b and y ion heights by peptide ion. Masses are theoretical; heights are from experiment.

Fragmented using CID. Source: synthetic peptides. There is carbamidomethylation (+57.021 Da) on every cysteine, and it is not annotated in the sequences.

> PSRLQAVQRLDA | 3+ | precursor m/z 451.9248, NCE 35
171.100  2 b3^2
185.092  12 b2
205.082  3 y2
227.642  2 b4^2
291.672  21 b5^2
301.666  4 y5^2
318.166  5 y3
327.190  34 b6^2
341.193  8 b3
351.201  27 y6^2
376.724  28 b7^2
386.719  93 y7^2
440.754  13 b8^2
474.267  15 y4
507.291  1 y9^2
518.804  17 b9^2
575.346  18 b10^2
582.336  12 b5
585.341  34 y10^2
602.326  100 y5
628.857  74 y11^2
632.860  32 b11^2
653.373  36 b6
701.394  41 y6
752.441  3 b7
772.431  60 y7

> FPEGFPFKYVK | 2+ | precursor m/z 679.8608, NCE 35
245.128  13 b2
246.181  4 y2
374.171  14 b3
391.234  2 y6^2
409.245  8 y3
431.193  7 b4
493.279  3 y8^2
537.340  7 y4
557.800  26 y9^2
578.261  17 b5
606.327  100 y10^2
781.461  54 y6
822.382  2 b7
928.529  8 y7
950.477  9 b8
985.551  29 y8
1113.540  5 b9
1114.593  20 y9
1212.609  20 b10

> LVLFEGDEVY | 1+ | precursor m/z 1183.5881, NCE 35
602.355  4 b5
659.376  3 b6
711.283  5 y6
774.403  8 b7
858.352  10 y7
903.446  38 b8
971.436  7 y8
1002.514  100 b9

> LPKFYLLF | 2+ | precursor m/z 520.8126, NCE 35
166.086  32 y1
211.144  4 b2
279.170  28 y2
339.239  5 b3
381.731  9 b6^2
392.254  3 y3
415.744  8 y6^2
438.273  70 b7^2
464.271  51 y7^2
486.307  2 b4
649.371  9 b5
702.386  2 y5
762.455  70 b6
830.481  15 y6
875.539  100 b7
927.534  16 y7

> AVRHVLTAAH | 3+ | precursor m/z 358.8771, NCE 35
156.077  33 y1
171.113  1 b2
227.114  9 y2
232.640  17 b4^2
256.645  6 y5^2
282.174  64 b5^2
298.151  12 y3
306.179  7 y6^2
327.214  6 b3
338.716  91 b6^2
374.709  4 y7^2
389.240  13 b7^2
399.199  100 y4
424.759  39 b8^2
452.759  23 y8^2
460.277  43 b9^2
464.273  84 b4
502.293  6 y9^2
512.283  64 y5
563.341  30 b5
611.351  6 y6
676.425  3 b6

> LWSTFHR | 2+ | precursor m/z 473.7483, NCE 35
175.119  4 y1
300.171  32 b2
312.178  4 y2
324.167  4 y5^2
387.203  4 b3
417.206  23 y6^2
459.246  8 y3
560.294  9 y4
647.326  100 y5
772.378  4 b6
833.405  3 y6

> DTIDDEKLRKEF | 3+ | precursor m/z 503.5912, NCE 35
217.082  7 b2
410.756  2 y6^2
465.724  11 b8^2
475.277  10 y7^2
532.790  9 y8^2
590.304  50 y9^2
607.822  1 b10^2
646.846  100 y10^2
672.344  3 b11^2
697.370  2 y11^2